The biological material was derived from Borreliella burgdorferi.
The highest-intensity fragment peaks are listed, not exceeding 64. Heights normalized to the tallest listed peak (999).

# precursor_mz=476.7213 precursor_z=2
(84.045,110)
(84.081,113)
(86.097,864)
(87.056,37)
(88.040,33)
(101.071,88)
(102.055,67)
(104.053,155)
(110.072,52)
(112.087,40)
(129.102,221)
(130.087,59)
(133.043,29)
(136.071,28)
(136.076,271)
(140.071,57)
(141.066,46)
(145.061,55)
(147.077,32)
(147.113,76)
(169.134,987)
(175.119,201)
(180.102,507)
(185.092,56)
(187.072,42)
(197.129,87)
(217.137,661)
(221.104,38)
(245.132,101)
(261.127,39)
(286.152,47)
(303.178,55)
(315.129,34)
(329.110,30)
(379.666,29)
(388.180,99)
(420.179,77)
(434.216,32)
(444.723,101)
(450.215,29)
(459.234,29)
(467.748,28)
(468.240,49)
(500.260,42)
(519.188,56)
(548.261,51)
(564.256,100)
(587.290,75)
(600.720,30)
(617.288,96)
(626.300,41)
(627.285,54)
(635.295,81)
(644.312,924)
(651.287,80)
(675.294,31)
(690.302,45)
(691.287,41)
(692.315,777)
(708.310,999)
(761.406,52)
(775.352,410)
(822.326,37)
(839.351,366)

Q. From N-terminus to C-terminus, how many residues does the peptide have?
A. The peptide has 8 residues.

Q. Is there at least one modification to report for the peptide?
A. Yes. Modification list: oxidation on M6.

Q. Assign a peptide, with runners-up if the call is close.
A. LMGSNM(+15.99)QR, 98%

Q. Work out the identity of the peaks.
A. imm(Q-NH3) 84.05, imm(L/I) 86.10, imm(N) 87.06, imm(Q) 101.07, imm(M) 104.05, imm(R-NH3) 112.09, y1 175.12, a2 217.14, b2 245.13, y2-NH3 286.15, y2 303.18, y7-CH4SO²⁺ 388.18, y7²⁺ 420.18, precursor-CH4SO²⁺ 444.72, y3 450.22, y4-CH4SO 500.26, y4 564.26, y5-CH4SO 587.29, y6-CH4SO 644.31, y5 651.29, y6-H2O 690.30, y6-NH3 691.29, y6 708.31, y7-CH4SO 775.35, y7-NH3 822.33, y7 839.35

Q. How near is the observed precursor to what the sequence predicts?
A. Theoretical m/z 476.7206; mass error +1.5 ppm.

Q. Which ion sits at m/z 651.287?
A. m/z 651.287 is assigned as y5, that is, the last 5 residues (SNMQR), charge 1+.

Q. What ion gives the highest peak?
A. The peak at m/z 708.310 is assigned to y6, which represents the last 6 residues (GSNMQR), charge 1+.